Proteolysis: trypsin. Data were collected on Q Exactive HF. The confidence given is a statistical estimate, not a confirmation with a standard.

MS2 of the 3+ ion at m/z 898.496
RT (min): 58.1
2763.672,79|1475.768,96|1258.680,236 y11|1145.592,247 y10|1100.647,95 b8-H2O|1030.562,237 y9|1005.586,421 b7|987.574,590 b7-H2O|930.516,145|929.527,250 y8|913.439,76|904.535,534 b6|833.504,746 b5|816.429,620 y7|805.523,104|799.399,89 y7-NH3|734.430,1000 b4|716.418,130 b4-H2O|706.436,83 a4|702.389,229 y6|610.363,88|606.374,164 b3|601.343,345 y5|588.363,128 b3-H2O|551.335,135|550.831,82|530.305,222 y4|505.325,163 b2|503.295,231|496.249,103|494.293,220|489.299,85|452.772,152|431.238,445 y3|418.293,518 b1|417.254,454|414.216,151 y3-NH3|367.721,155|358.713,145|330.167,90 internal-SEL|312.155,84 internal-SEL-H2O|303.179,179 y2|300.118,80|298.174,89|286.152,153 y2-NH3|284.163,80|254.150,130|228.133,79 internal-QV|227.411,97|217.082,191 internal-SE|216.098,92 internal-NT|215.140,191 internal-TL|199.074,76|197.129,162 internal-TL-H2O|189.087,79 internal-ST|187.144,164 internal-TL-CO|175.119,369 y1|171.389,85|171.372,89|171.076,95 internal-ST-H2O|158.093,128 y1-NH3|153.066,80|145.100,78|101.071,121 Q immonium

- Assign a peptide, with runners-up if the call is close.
  [iTRAQ8plex]-LSTQVATLTSELDTLNTAVQQR
Match probability: 90%